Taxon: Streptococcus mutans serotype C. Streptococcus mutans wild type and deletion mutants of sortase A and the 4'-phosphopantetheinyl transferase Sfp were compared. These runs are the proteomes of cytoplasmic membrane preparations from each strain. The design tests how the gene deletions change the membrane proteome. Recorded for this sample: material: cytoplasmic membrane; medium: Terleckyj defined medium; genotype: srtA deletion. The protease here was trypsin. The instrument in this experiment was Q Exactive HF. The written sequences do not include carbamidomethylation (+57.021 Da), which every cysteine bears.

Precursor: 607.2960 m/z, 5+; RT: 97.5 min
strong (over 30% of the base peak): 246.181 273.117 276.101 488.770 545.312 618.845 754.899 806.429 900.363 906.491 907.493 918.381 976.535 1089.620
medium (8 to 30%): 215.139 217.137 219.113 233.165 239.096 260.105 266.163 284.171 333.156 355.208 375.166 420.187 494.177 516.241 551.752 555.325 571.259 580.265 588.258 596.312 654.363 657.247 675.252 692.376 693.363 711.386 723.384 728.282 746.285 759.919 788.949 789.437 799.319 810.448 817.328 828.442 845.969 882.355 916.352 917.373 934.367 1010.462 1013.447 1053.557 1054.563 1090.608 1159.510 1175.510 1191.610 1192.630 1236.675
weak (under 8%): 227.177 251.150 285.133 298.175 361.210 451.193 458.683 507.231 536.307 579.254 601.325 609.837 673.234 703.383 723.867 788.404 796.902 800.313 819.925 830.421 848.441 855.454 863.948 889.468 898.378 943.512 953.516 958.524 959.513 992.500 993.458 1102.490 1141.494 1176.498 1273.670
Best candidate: ENMHYAATLAGM(+15.99)AFSNAFLGINHSLAHK
Reliability: 99%
Modified residues: oxidation on M12 | Elemental formula: C134H202N38O39S2 | Monoisotopic mass: 3031.4433 Da | Intensity explained: 60% | Cleavages seen: 20 of 27 | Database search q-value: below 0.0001 | Observed mass: 3031.444 Da | Residues whose order the peaks leave open: E1-Y5, G20-I21, S24-L25, H27-K28
Identified fragments:
* 215.139 = TL internal
* 219.113 = AF internal
* 273.117 = SNA internal
* 276.101 = AGM(+15.99) internal
* 284.171 = y2
* 333.156 = NAF internal
* 355.208 = y3
* 420.187 = AFSN internal
* 488.770 = y9^2
* 494.177 = b4-H2O
* 507.231 = b9-H2O^2
* 516.241 = b9^2
* 536.307 = y10-H2O^2
* 545.312 = y10^2
* 551.752 = b10^2
* 555.325 = y5
* 571.259 = b11-H2O^2
* 580.265 = b11^2
* 609.837 = y11-H2O^2
* 618.845 = y11^2
* 654.363 = y12^2
* 657.247 = b5-H2O
* 675.252 = b5
* 692.376 = y6
* 711.386 = y13^2
* 728.282 = b6-H2O
* 746.285 = b6
* 754.899 = y14^2
* 788.404 = y7-H2O
* 799.319 = b7-H2O
* 800.313 = b7-NH3
* 806.429 = y7
* 817.328 = b7
* 819.925 = y15-NH3^2
* 828.442 = y15^2
* 855.454 = y16-NH3^2
* 863.948 = y16^2
* 900.363 = b8-H2O
* 918.381 = b8
* 958.524 = y9-H2O
* 959.513 = y9-NH3
* 976.535 = y9
* 992.500 = y19-H2O^2
* 1013.447 = b9-H2O
* 1089.620 = y10
* 1102.490 = b10
* 1141.494 = b11-H2O
* 1159.510 = b11
* 1236.675 = y11